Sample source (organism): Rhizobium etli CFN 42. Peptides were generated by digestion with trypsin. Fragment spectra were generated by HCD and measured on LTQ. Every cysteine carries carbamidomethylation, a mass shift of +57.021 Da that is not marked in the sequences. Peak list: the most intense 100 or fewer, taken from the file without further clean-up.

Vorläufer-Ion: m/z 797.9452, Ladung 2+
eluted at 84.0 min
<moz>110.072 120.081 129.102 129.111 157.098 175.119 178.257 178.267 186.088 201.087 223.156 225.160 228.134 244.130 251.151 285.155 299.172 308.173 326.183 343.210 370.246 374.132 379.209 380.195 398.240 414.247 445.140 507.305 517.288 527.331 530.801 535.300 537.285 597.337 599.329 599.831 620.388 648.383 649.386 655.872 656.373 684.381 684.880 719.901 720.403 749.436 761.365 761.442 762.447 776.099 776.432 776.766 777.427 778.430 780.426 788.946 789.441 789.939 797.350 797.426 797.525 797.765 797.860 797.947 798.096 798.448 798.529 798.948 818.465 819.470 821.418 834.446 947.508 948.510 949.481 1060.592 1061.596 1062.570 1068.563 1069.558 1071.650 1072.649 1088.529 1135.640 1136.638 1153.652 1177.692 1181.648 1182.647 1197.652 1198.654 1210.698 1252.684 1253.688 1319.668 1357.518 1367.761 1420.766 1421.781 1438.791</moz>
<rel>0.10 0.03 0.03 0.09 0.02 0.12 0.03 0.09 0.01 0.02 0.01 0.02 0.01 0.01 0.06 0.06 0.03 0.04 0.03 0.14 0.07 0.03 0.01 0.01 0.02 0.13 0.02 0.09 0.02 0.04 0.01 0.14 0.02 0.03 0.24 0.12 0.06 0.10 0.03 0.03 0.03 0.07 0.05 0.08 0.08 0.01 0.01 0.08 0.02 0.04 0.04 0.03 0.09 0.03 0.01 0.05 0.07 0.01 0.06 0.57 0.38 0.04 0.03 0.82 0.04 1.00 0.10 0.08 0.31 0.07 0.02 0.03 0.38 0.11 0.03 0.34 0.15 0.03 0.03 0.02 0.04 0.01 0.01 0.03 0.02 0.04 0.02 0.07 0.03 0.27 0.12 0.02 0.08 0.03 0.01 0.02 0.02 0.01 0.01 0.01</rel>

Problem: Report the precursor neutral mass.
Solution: 1593.876 Da, obtained as 2 × (m/z − 1.00728).

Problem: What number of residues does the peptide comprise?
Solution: 16 residues in total.

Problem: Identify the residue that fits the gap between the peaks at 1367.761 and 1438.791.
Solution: They sit 71.030 apart, and that matches alanine (A) (residue mass 71.037).

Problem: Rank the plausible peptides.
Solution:
1. GVAGLHLEGPHLAPAR | near certain, 99%

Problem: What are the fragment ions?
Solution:
110.072,imm H
129.102,a2
157.098,b2
175.119,y1
223.156,int LH-CO
228.134,b3
251.151,int LH
285.155,b4
308.173,int GLH
326.183,y3-NH3
343.210,y3
370.246,a5
379.209,int AGLH
380.195,int HLE
398.240,b5
414.247,y4
507.305,a6
517.288,b6-H2O
527.331,y5
530.801,y10^2
535.300,b6
599.329,y11^2
599.831,y11^2 M+1
620.388,a7
648.383,b7
649.386,b7 M+1
655.872,y12^2
656.373,y12^2 M+1
684.381,y13^2
684.880,y13^2 M+1
719.901,y14^2
720.403,y14^2 M+1
749.436,a8
761.442,y7
762.447,y7 M+1
777.427,b8
778.430,b8 M+1
788.946,prec-H2O^2
789.441,prec-H2O^2 M+1
789.939,prec-H2O^2 M+2
797.947,prec^2
798.448,prec^2 M+1
798.948,prec^2 M+2
818.465,y8
819.470,y8 M+1
834.446,b9
947.508,y9
948.510,y9 M+1
1060.592,y10
1061.596,y10 M+1
1068.563,b11
1069.558,b11 M+1
1153.652,a12
1181.648,b12
1182.647,b12 M+1
1197.652,y11
1198.654,y11 M+1
1252.684,b13
1253.688,b13 M+1
1367.761,y13
1420.766,b15
1421.781,b15 M+1
1438.791,y14

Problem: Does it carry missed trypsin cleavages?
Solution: None were missed.

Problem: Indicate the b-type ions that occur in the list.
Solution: b2, b3, b4, b5, b6, b7, b8, b9, b11, b12, b13 and b15.

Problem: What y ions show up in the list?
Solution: y1, y3, y4, y5, y7, y8, y9, y10, y11, y12, y13 and y14.

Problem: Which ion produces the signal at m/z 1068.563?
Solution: The signal at m/z 1068.563 is annotated b11: the first 11 residues (GVAGLHLEGPH), charge 1+.